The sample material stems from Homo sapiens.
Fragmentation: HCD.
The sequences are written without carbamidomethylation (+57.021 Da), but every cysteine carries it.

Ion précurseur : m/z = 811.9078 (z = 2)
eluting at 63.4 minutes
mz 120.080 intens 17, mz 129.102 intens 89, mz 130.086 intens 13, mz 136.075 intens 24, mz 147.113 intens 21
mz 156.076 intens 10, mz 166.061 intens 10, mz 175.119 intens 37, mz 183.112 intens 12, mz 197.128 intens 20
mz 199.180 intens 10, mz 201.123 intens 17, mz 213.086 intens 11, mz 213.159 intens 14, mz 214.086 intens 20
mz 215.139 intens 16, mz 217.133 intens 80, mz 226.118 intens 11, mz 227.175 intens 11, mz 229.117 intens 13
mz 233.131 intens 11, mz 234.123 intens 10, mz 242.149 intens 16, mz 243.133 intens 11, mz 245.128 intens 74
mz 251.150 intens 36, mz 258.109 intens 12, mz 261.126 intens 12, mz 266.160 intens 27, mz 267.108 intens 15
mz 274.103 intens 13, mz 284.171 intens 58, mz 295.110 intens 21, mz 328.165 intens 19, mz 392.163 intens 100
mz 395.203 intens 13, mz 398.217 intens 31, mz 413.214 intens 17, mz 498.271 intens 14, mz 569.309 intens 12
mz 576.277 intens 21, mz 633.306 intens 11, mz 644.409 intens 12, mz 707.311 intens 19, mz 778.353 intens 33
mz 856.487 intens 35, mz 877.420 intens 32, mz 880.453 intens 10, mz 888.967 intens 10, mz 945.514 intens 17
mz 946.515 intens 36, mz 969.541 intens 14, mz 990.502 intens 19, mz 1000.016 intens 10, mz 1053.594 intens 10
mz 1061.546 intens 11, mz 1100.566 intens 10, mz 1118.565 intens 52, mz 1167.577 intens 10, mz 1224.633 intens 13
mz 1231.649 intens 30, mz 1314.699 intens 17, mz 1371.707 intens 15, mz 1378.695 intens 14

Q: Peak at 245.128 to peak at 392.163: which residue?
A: Taking the difference yields 147.035, in agreement with methionine (M) with oxidation, residue mass 147.035.

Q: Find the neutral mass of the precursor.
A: The neutral mass is 1621.801 Da, from (m/z − 1.00728) × 2.

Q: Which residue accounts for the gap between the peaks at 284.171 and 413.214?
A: That is a gap of 129.043, so it matches glutamate (E) (residue mass 129.043).

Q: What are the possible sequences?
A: PFM[Oxidation]LGALVAMYEHK
Estimated probability: 99%

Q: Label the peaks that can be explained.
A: 120.08 -> imm F, 129.10 -> y1-H2O, 130.09 -> y1-NH3, 136.08 -> imm Y, 147.11 -> y1, 213.16 -> int LV, 217.13 -> a2, 233.13 -> int M[Oxidation]L-CO, 242.15 -> int LGA, 245.13 -> b2, 261.13 -> int M[Oxidation]L, 266.16 -> y2-H2O, 267.11 -> int EH, 284.17 -> y2, 295.11 -> int FM[Oxidation], 328.17 -> b3-CH4SO, 392.16 -> b3, 395.20 -> y3-H2O, 413.21 -> y3, 498.27 -> b5-CH4SO, 569.31 -> b6-CH4SO, 576.28 -> y4, 633.31 -> b6, 707.31 -> y5, 778.35 -> y6, 877.42 -> y7, 990.50 -> y8, 1061.55 -> y9, 1118.57 -> y10, 1231.65 -> y11, 1378.70 -> y12

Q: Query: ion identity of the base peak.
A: Peak at m/z 392.163, assigned b3: the first 3 residues (PFM), charge 1+.

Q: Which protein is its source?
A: Glucose-6-phosphate isomerase (GPI, P06744), residues 484 to 497.

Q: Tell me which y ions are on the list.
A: y1, y2, y3, y4, y5, y6, y7, y8, y9, y10, y11 and y12.